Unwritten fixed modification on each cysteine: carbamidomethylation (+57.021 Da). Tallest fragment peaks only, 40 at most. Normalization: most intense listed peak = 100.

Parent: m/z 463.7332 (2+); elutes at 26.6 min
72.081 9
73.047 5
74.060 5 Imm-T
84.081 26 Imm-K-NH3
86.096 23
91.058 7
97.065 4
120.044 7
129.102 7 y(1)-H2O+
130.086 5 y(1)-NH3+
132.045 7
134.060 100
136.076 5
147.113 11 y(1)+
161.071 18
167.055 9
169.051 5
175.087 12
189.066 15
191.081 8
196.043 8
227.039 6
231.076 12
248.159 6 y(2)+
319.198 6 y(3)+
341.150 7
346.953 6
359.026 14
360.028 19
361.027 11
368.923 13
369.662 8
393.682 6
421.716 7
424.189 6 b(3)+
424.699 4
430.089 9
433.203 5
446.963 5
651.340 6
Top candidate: FFESPATK
Chance of being right: 0.60
Could also be: something else (confidence 0.40)

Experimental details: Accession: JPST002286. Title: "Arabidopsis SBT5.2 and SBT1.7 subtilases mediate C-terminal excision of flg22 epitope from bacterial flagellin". Sample conditions: organism: Arabidopsis thaliana; strain: Columbia; material: native 2D gel piece of submerged culture medium; genotype: wild type; medium: B5 liquid medium with 1% sucrose; extract: in-gel Lys-C/trypsin digest. Peptides were produced with trypsin as the protease. Measured on Q Exactive (HCD).